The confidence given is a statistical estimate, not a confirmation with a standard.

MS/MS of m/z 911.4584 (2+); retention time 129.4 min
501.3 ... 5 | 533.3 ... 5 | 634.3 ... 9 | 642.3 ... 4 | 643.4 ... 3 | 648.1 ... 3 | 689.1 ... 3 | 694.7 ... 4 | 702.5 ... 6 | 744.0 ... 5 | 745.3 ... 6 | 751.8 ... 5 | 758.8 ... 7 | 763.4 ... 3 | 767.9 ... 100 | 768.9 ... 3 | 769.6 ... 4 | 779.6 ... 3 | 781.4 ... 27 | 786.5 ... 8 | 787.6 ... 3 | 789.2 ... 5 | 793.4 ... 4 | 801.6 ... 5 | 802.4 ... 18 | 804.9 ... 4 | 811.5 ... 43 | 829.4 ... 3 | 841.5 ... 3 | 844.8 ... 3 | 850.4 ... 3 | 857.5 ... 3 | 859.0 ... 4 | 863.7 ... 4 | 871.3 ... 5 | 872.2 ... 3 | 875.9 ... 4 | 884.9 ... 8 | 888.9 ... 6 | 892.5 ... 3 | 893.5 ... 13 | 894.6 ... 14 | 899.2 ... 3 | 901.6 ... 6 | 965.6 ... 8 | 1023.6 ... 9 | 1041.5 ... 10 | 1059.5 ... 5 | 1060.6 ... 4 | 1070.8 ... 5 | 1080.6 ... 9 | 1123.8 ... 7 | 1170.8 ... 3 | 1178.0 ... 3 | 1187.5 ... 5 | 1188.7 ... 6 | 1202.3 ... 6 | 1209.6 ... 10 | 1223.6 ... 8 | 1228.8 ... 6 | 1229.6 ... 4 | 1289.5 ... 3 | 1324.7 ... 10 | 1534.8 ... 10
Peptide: SLSPLDEDAIFTSLE[Carbamidomethyl]K
Est. probability: 70%
Next best: SLSPLDEDAIFTSLEK[Carbamidomethyl] (5%); another sequence or form (25%)
The doubt is over which residue is modified.
Assignments, taking the likeliest candidate: y4 533.3, y5 634.3, y6-H2O 763.4, y13(2+) 767.9, y6 781.4, y14-H2O(2+) 802.4, y14(2+) 811.5, a8 829.4, b8 857.5, y7 894.6, y8 965.6, b10-H2O 1023.6, b10 1041.5, y9 1080.6, b11 1188.7, y10 1209.6, y11 1324.7, y13 1534.8

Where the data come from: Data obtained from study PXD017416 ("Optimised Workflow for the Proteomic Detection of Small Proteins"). Sample species: Bacillus subtilis subsp. subtilis str. 168. Proteins were digested with trypsin. Note that fragmentation was by CID. Fragment m/z values are accurate only to about 0.5.